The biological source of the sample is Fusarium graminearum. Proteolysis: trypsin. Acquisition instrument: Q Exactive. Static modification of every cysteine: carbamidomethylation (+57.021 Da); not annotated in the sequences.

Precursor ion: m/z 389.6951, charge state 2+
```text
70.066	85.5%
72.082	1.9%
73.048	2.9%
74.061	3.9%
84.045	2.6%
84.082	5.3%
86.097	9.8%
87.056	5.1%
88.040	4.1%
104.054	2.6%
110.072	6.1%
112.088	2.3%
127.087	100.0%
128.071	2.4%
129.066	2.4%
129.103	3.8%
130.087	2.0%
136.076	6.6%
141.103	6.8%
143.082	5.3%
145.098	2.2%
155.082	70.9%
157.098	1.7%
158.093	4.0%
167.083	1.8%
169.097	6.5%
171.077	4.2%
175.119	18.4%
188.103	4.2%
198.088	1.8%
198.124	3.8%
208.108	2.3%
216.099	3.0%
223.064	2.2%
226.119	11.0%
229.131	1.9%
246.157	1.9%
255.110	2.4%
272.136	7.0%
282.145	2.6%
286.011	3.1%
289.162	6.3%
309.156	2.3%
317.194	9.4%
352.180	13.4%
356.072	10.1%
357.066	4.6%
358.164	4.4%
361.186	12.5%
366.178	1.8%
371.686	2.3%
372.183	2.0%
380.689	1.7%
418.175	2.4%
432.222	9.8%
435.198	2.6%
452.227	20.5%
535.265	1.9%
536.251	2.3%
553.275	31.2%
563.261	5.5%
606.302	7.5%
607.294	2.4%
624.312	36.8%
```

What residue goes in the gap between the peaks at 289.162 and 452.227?
Delta = 163.065; match: tyrosine (Y) (residue mass 163.063).

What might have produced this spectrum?
GPATYNR
How sure: very strong, 99%

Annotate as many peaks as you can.
imm. P (70.07); imm. T (74.06); imm. N (87.06); imm. R-NH3 (112.09); a_2 (127.09); imm. Y (136.08); int. PA-CO (141.10); b_2 (155.08); y_1-NH3 (158.09); int. PA (169.10); y_1 (175.12); a_3 (198.12); b_3-H2O (208.11); b_3 (226.12); y_2-NH3 (272.14); y_2 (289.16); b_4-H2O (309.16); y_6-H2O++ (352.18); y_6++ (361.19); p-H2O++ (380.69); y_3-NH3 (435.20); y_3 (452.23); y_4-H2O (535.27); y_4-NH3 (536.25); y_4 (553.28); y_5-H2O (606.30); y_5 (624.31)